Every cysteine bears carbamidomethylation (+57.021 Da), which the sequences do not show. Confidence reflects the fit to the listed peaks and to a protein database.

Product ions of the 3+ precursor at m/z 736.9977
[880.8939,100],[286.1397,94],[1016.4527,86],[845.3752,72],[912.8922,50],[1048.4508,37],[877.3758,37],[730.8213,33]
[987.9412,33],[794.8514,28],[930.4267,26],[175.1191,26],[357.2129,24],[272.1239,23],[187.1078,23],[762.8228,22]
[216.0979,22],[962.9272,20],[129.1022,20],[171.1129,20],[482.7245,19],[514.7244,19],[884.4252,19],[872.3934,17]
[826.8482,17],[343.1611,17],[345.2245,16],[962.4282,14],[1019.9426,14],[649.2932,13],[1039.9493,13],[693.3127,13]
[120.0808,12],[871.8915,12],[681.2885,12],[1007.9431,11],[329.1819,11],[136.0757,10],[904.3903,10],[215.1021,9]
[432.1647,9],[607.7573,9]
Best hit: IGDVATQYFADRDM(ox)FCAGR (confidence 0.99)
Mods: oxidation on M14
Molecular formula: C94H141N27O31S2
Calculated monoisotopic mass: 2207.9728 Da
Precursor error: -0.7 ppm
Organism: Homo sapiens
Observed mass: 2207.971 Da
Order taken from the database: A10-D11, R12-G18
Peak assignments: 880.89 = y15-CH4SO++ | 286.14 = b3+ | 1016.45 = y18-CH4SO++ | 845.38 = y14-CH4SO++ | 912.89 = y15++ | 1048.45 = y18++ | 877.38 = y14++ | 730.82 = y12-CH4SO++ | 987.94 = y17-CH4SO++ | 794.85 = y13-CH4SO++ | 930.43 = y16-CH4SO++ | 175.12 = y1+ | 272.12 = internal GDV | 762.82 = y12++ | 962.93 = y16++ M+1 | 171.11 = b2+ | 482.72 = y8-CH4SO++ | 514.72 = y8++ | 826.85 = y13++ | 343.16 = internal GDVA | 962.43 = y16++ | 1019.94 = y17++ | 649.29 = y11-CH4SO++ | 693.31 = y6-CH4SO+ | 120.08 = immonium F | 681.29 = y11++ | 136.08 = immonium Y | 607.76 = y10++

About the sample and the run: Source organism: Homo sapiens. Recorded for this sample: clinical group: histologically normal; time: fetal; material: gut; extract: basic reversed-phase peptide fractionation; method: basic reversed-phase fractionation, LTQ Orbitrap Elite; fraction: 17. Note that fragmentation was by HCD.